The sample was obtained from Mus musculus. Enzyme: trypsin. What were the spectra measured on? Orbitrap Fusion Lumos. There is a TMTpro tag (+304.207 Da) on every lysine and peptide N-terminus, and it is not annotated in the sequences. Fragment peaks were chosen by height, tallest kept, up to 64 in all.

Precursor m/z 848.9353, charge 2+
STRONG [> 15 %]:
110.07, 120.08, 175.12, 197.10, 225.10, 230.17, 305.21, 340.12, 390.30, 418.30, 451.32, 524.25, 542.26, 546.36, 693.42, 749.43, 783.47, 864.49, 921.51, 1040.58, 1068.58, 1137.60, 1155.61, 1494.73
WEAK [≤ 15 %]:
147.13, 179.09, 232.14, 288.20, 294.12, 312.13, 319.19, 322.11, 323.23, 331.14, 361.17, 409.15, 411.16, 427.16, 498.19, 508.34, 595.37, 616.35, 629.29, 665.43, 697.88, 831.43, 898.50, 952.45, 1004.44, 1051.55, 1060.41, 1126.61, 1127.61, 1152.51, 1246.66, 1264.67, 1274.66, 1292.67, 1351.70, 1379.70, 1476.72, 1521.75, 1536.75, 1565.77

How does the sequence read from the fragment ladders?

With a charge of 2+, the precursor at m/z 848.9353 amounts to 1695.856 Da as a neutral molecule.

y ladder as read from the C-terminus, with water plus a proton (19.018) as the base:
y 542.26: +523.24 = residues left unassigned
y 629.29: +87.03 = S
y 1004.44: +375.15 = residues left unassigned
Intact peptide (MH+) less the final y ion: 692.42 = residues left unassigned

We read the b series from the N-terminus, starting from a proton (1.007):
b1 418.30: +417.29 = L/I with the terminal +304.21
b2 546.36: +128.06 = Q
b3 693.42: +147.06 = F
b5 864.49: +171.07 = a gap that could be G + N
b6 921.51: +57.02 = G
b7 1068.58: +147.07 = F
b8 1155.61: +87.03 = S
b9 1292.67: +137.06 = H
b10 1379.70: +87.03 = S
b11 1494.73: +115.03 = D
b12 1565.77: +71.04 = A
Step from the last b ion to MH+ less water: 113.08 = L/I

The steps fix LQF<171.07>GFSHSDAL, where a mass stands for residues that they leave open. Leu and Ile weigh the same, so both are written L.

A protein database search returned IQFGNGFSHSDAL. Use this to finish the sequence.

171.07: GN, 171.064 by calculation
Peptide mass: 1695.854 Da (calculated).

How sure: high, 99%
Fragment assignments: 542.26 [y5]; 629.29 [y6]; 1004.44 [y10]; 418.30 [b1]; 546.36 [b2]; 693.42 [b3]; 864.49 [b5]; 921.51 [b6]; 1068.58 [b7]; 1155.61 [b8]; 1292.67 [b9]; 1379.70 [b10]; 1494.73 [b11]; 1565.77 [b12]; 524.25 [y5-H2O]; 1051.55 [b7-NH3]; 1137.60 [b8-H2O]; 1274.66 [b9-H2O]; 1476.72 [b11-H2O]; 390.30 [a1]; 665.43 [a3]; 1040.58 [a7]; 1127.61 [a8]; 1264.67 [a9]; 1351.70 [a10]; 197.10 [int. SH-CO]; 225.10 [int. SH]; 294.12 [int. SHS-H2O]; 312.13 [int. SHS]; 322.11 [int. HSD-H2O]; 340.12 [int. HSD]; 411.16 [int. HSDA]; 427.16 [int. SHSD]; 110.07 [imm(H)]; 120.08 [imm(F)]; 305.21 [tag ion]